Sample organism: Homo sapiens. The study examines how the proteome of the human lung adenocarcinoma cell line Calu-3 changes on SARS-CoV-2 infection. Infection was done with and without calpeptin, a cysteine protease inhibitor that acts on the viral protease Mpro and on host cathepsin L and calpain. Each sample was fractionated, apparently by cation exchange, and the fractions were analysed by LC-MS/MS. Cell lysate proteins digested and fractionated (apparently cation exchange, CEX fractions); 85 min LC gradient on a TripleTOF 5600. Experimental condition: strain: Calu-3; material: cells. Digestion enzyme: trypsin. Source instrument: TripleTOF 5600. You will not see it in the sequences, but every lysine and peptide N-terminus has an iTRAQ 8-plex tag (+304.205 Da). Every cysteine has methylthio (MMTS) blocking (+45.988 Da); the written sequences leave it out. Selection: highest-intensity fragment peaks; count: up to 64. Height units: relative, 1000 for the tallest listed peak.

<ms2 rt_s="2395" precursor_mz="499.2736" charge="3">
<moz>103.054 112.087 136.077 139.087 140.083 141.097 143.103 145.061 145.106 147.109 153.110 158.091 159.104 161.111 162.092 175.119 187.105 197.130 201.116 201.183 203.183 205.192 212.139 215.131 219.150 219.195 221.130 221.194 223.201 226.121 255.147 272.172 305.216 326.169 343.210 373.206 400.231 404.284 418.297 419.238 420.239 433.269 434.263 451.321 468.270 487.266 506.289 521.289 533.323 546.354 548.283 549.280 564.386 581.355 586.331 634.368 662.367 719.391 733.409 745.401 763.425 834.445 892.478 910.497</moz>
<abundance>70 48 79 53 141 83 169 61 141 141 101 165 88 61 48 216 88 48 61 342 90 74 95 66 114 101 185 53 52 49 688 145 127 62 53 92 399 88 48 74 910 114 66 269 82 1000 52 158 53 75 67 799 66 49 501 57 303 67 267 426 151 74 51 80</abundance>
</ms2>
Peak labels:
mz,ion
175.119,y1
272.172,y2
343.210,y3
400.231,y4
487.266,y5
586.331,y6
733.409,y7
834.445,y8
420.239,b1
549.280,b2
662.367,b3
763.425,b4
910.497,b5
158.091,y1-17
255.147,y2-17
745.401,b4-18
892.478,b5-18
521.289,a2
634.368,a3
145.061,int. SG
226.121,int. GAP
112.087,R-17 immonium
305.216,cleaved tag
Match: DEITFVSGAPR (high, 99%)
Modified residues: only the fixed ones; Matched intensity: 64%; Backbone bonds with an ion: 10 of 10; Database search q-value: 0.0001; Order not fixed by the main ion series: none